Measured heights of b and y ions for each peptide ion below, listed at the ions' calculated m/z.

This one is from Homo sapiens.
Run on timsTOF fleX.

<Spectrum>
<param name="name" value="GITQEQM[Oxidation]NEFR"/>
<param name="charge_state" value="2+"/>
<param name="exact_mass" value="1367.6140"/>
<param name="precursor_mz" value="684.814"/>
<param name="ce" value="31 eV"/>
<masses>322.19 451.23 565.27 712.31 840.37 969.41 1194.51</masses>
<heights>0.556 0.907 0.556 0.407 0.519 1.000 0.685</heights>
<ann>"y2" "y3" "y4" "y5" "y6" "y7" "b10"</ann>
</Spectrum>

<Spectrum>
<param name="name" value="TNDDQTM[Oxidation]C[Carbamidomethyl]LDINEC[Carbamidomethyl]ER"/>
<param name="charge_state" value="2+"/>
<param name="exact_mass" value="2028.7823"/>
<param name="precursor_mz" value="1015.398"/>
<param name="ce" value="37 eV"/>
<masses>446.15 464.19 593.23 675.26 707.28 820.36 822.29 935.39 1095.41 1208.50 1210.44 1355.54</masses>
<heights>0.368 0.408 0.947 0.276 1.000 0.763 0.250 0.658 0.211 0.132 0.526 0.171</heights>
<ann>"b4" "y3" "y4" "b6" "y5" "y6" "b7" "y7" "b9" "y9" "b10" "y10"</ann>
</Spectrum>

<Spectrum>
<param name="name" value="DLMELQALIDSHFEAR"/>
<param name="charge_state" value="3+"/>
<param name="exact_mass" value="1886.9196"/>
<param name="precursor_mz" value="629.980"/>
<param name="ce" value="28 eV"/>
<masses>431.20 487.74 489.20 522.27 544.28 579.80 643.83 659.33 700.37 746.36 764.89 801.38 830.41 861.38 974.47 1158.59</masses>
<heights>0.746 0.618 0.427 0.655 0.591 0.164 0.473 0.591 0.636 0.455 0.955 0.446 1.000 0.082 0.236 0.245</heights>
<ann>"y7(2+)" "y8(2+)" "b4" "y4" "y9(2+)" "y10(2+)" "y11(2+)" "y5" "y12(2+)" "y6" "y13(2+)" "b7" "y14(2+)" "y7" "y8" "y10"</ann>
</Spectrum>

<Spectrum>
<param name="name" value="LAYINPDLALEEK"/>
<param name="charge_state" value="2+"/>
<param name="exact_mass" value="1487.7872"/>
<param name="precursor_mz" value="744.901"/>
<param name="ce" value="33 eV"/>
<masses>348.19 405.20 461.28 518.28 575.32 589.32 702.40 787.40 817.43 900.48 914.48 1028.53 1084.60 1141.61 1304.67 1342.69</masses>
<heights>0.270 0.606 0.425 0.212 0.500 0.283 0.199 0.252 0.265 0.115 1.000 0.518 0.124 0.633 0.040 0.173</heights>
<ann>"b3" "y3" "b4" "y4" "b5" "y5" "y6" "b7" "y7" "b8" "y8" "y9" "b10" "y10" "y11" "b12"</ann>
</Spectrum>

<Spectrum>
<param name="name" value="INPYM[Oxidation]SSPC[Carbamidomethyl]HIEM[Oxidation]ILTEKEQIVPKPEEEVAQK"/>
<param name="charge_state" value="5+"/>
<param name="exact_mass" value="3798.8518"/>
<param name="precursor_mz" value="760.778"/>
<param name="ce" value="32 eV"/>
<masses>228.13 465.23 488.25 577.81 683.88 703.36 722.32 723.31 809.35 812.43 929.46 960.44 1024.96 1057.55 1154.61</masses>
<heights>0.276 1.000 0.295 0.505 0.343 0.257 0.486 0.571 0.905 0.733 0.305 0.467 0.352 0.381 0.581</heights>
<ann>"b2" "y8(2+)" "b4" "y10(2+)" "y12(2+)" "y6" "b6" "b12(2+)" "b7" "y14(2+)" "y8" "b16(2+)" "b17(2+)" "y9" "y10"</ann>
</Spectrum>

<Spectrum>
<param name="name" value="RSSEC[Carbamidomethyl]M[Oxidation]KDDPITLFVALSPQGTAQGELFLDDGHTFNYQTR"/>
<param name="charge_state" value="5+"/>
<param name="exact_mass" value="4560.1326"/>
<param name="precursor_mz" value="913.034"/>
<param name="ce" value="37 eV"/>
<masses>341.17 448.19 563.22 681.33 718.81 767.28 775.35 807.37 848.89 898.42 933.94 990.48 1020.97 1034.00 1056.49 1146.55 1248.08 1348.14</masses>
<heights>0.064 0.454 1.000 0.277 0.596 0.192 0.631 0.447 0.546 0.064 0.603 0.078 0.397 0.525 0.411 0.277 0.312 0.270</heights>
<ann>"y5(2+)" "b7(2+)" "b9(2+)" "y5" "b12(2+)" "b6" "b13(2+)" "y13(2+)" "b14(2+)" "b15(2+)" "b16(2+)" "b17(2+)" "y17(2+)" "b18(2+)" "y18(2+)" "b20(2+)" "y22(2+)" "y24(2+)"</ann>
</Spectrum>

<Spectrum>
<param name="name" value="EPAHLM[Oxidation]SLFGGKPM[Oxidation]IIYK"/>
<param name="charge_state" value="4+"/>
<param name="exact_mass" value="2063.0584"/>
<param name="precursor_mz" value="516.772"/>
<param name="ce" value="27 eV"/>
<masses>390.72 423.26 454.77 483.28 511.79 585.32 641.87 683.38 685.38 780.43 965.55 1022.57</masses>
<heights>0.646 0.500 0.785 0.561 1.000 0.552 0.414 0.422 0.621 0.698 0.095 0.474</heights>
<ann>"y6(2+)" "y3" "y7(2+)" "y8(2+)" "y9(2+)" "y10(2+)" "y11(2+)" "y5" "y12(2+)" "y6" "y8" "y9"</ann>
</Spectrum>

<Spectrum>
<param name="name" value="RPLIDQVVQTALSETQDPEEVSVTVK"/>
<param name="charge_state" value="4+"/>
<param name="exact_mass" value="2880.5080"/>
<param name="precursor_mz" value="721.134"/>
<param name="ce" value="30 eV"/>
<masses>347.23 411.75 461.28 480.33 494.27 533.33 575.83 595.36 615.81 632.40 723.41 761.44 822.48 921.55 987.54 1049.61 1102.56 1221.69 1334.78 1421.81</masses>
<heights>0.234 0.130 0.435 0.422 1.000 0.331 0.455 0.286 0.455 0.286 0.396 0.292 0.474 0.351 0.286 0.266 0.156 0.162 0.078 0.214</heights>
<ann>"y3" "b7(2+)" "b8(2+)" "b4" "y9(2+)" "y5" "b10(2+)" "b5" "y11(2+)" "y6" "b6" "y7" "b7" "b8" "y9" "b9" "y10" "b11" "b12" "b13"</ann>
</Spectrum>

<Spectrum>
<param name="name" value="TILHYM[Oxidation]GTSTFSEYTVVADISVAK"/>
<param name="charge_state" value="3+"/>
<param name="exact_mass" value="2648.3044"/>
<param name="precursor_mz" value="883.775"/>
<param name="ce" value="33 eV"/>
<masses>404.25 465.28 517.33 632.36 634.80 678.32 703.40 742.84 802.47 815.42 824.37 832.40 874.90 901.54 933.45 973.96 1002.58 1009.48 1067.00 1165.65 1216.59 1218.09 1268.60 1484.67</masses>
<heights>0.349 0.458 0.349 0.723 0.771 0.374 0.590 0.988 0.723 1.000 0.759 0.133 0.566 0.675 0.229 0.940 0.735 0.868 0.879 0.229 0.518 0.723 0.157 0.470</heights>
<ann>"y4" "b4" "y5" "y6" "b11(2+)" "b12(2+)" "y7" "b13(2+)" "y8" "y15(2+)" "b14(2+)" "b7" "b15(2+)" "y9" "b8" "b17(2+)" "y10" "b18(2+)" "b19(2+)" "y11" "b22(2+)" "y22(2+)" "b11" "b13"</ann>
</Spectrum>